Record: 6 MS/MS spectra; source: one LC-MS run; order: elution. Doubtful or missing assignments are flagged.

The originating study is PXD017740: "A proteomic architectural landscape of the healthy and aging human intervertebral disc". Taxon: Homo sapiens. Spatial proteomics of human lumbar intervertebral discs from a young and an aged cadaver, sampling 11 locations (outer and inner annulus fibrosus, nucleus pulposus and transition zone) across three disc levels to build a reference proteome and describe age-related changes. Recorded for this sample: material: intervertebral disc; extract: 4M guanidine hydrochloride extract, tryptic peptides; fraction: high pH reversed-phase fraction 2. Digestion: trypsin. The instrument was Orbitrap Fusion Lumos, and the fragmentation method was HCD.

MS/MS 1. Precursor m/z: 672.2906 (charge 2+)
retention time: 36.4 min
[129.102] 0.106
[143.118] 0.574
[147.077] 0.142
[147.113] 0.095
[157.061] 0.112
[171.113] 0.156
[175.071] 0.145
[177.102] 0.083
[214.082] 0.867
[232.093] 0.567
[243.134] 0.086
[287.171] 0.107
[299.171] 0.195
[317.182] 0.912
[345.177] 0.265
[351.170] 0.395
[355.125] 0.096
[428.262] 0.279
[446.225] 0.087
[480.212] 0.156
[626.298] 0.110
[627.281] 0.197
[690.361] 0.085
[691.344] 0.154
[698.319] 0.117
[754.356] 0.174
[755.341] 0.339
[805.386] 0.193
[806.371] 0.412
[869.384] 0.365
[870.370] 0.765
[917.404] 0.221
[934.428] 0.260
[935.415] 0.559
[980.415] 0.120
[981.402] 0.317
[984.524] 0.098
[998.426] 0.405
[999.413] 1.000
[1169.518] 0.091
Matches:
1) SSGIEN[Deamidated]GAFQ[Deamidated]GM[Oxidation]K (high)
Modifications: deamidation on N6, deamidation on Q10 and oxidation on M12; Protein's organism: Homo sapiens
Annotation: 129.10 (y(1)-H2O), 143.12 (int. GI-CO), 147.08 (a(2)), 147.11 (y(1)), 157.06 (b(2)-H2O), 171.11 (int. GI), 175.07 (b(2)), 214.08 (b(3)-H2O), 232.09 (b(3)), 243.13 (int. IE), 287.17 (y(3)-CH4SO), 317.18 (a(4)), 345.18 (b(4)), 351.17 (y(3)), 480.21 (y(4)), 627.28 (y(5)), 691.34 (y(7)-CH4SO), 698.32 (y(6)), 755.34 (y(7)), 806.37 (y(8)-CH4SO), 870.37 (y(8)), 935.42 (y(9)-CH4SO), 981.40 (y(9)-H2O), 999.41 (y(9)), 1169.52 (y(11))

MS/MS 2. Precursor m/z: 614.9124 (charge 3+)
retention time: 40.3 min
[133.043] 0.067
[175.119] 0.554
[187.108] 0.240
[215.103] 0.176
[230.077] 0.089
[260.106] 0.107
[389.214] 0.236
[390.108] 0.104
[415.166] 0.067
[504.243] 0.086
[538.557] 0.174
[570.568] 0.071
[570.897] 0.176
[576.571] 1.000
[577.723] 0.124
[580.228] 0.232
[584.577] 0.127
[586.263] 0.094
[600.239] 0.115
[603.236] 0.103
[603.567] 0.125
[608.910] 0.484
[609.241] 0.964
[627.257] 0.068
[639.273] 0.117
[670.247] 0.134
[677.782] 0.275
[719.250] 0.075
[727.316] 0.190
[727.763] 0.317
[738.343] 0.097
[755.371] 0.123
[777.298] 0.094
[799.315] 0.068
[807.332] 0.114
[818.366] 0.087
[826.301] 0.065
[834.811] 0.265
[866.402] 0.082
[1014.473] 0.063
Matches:
1) DNC[Carbamidomethyl]VTVPNSGQEDVDR with a calcium ion in place of two protons (+37.947 Da) (unlocalised) (high)
Protein's organism: Homo sapiens
Annotation: 133.04 (Imm-C(cam)), 175.12 (y(1)), 187.11 (int. DV-CO), 215.10 (int. DV), 230.08 (b(2)), 260.11 (int. C[Carbamidomethyl]V), 389.21 (y(3)), 390.11 (b(3)), 504.24 (y(4)), 538.56 (y(14)+++), 576.57 (y(15)+++), 577.72 (y(10)++), 608.91 (p-H2O+++), 609.24 (p-NH3+++), 627.26 (y(11)++), 677.78 (y(12)++), 727.32 (y(13)++), 807.33 (y(14)++)

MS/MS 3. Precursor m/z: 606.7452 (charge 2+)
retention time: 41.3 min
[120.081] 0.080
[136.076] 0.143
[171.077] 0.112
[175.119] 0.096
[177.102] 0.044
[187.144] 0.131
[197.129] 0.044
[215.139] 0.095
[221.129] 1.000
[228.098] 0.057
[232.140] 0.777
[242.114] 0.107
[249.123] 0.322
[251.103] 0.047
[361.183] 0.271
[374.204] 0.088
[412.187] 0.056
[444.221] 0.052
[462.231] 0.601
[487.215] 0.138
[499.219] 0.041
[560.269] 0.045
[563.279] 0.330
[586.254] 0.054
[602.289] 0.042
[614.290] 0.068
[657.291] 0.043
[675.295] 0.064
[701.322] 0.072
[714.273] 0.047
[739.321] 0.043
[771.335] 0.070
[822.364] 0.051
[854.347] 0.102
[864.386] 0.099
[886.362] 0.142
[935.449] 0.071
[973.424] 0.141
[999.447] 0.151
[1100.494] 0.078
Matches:
1) TFYSC[Trioxidation]TTEGR (high)
Modifications: trioxidation on C5; Protein's organism: Homo sapiens
Annotation: 120.08 (Imm-F), 136.08 (Imm-Y), 175.12 (y(1)), 221.13 (a(2)), 232.14 (y(2)), 249.12 (b(2)), 251.10 (int. YS), 361.18 (y(3)), 412.19 (b(3)), 444.22 (y(4)-H2O), 462.23 (y(4)), 499.22 (b(4)), 563.28 (y(5)), 714.27 (y(6))

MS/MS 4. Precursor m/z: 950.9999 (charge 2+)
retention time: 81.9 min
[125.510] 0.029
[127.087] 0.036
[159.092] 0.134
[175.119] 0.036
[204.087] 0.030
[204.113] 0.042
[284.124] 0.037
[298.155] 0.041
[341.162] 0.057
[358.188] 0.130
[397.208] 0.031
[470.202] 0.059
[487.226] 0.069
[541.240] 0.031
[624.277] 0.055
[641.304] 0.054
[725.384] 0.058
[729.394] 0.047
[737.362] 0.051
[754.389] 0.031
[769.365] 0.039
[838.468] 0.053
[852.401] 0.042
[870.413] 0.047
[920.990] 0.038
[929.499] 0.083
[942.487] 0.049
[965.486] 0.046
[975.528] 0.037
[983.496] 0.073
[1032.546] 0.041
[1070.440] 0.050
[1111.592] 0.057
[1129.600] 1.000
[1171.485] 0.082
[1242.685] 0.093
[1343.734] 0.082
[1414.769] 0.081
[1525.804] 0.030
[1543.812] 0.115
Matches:
1) WK[Carbamyl]EATIPGHLNSYTIK (moderate)
2) [Carbamyl]-WKEATIPGHLNSYTIK (very low)
Localization is not certain.
Protein's organism: Homo sapiens
Annotation, assuming the first: 159.09 (Imm-W), 341.16 (b(2)-NH3), 358.19 (b(2)), 470.20 (b(3)-NH3), 487.23 (b(3)), 541.24 (b(4)-NH3), 641.30 (b(5)-H2O), 725.38 (y(6)), 754.39 (b(6)-H2O), 838.47 (y(7)), 942.49 (p-NH3++), 975.53 (y(8)), 1032.55 (y(9)), 1111.59 (y(10)-H2O), 1129.60 (y(10)), 1242.69 (y(11)), 1343.73 (y(12)), 1414.77 (y(13)), 1525.80 (y(14)-H2O), 1543.81 (y(14))

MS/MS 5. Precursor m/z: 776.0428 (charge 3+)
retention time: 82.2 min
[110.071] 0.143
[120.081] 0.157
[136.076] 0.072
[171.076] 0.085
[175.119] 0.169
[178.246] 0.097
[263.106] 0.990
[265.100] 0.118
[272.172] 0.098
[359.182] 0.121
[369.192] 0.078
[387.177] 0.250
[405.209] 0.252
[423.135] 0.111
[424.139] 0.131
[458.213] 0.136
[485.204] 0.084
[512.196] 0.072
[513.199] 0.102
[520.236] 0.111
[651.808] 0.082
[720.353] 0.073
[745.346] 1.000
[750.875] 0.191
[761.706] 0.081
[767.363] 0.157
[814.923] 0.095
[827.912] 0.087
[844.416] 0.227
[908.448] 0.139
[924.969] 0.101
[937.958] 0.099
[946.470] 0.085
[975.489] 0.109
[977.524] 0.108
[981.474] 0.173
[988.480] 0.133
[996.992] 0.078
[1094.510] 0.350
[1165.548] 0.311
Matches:
1) [Carbamyl]-VSM[Oxidation]TGYKGTFTLHVPQDTER (very low)
Annotation: 110.07 (Imm-H), 120.08 (Imm-F), 136.08 (Imm-Y), 175.12 (y(1)), 405.21 (y(3)), 520.24 (y(4)), 745.35 (y(6)), 750.88 (y(13)++), 814.92 (y(14)++), 844.42 (y(7)), 924.97 (y(16)++), 975.49 (y(17)++), 981.47 (y(8))

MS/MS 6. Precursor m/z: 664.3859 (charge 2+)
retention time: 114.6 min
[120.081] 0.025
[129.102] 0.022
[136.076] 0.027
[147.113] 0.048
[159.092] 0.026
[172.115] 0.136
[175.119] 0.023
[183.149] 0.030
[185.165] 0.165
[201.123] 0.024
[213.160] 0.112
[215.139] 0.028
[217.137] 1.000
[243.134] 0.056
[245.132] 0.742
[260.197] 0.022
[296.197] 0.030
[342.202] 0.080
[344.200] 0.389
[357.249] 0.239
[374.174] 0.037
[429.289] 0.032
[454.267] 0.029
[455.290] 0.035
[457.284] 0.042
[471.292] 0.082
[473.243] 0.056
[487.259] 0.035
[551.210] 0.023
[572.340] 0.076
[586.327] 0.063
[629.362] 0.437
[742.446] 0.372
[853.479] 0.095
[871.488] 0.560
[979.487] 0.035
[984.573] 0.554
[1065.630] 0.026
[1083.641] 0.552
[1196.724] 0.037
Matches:
1) MIVIELGTNPLK (very high)
Modifications: none; Protein's organism: Homo sapiens; Specificity: one end was not made by the enzyme
Annotation: 129.10 (y(1)-H2O), 147.11 (y(1)), 185.17 (int. IV-CO), 213.16 (int. IV), 215.14 (int. IE-CO), 217.14 (a(2)), 243.13 (int. IE), 245.13 (b(2)), 260.20 (y(2)), 342.20 (int. VIE), 344.20 (b(3)), 357.25 (y(3)), 429.29 (a(4)), 454.27 (y(4)-NH3), 455.29 (int. IVIE), 457.28 (b(4)), 471.29 (y(4)), 572.34 (y(5)), 586.33 (b(5)), 629.36 (y(6)), 742.45 (y(7)), 853.48 (y(8)-H2O), 871.49 (y(8)), 984.57 (y(9)), 1065.63 (y(10)-H2O), 1083.64 (y(10)), 1196.72 (y(11))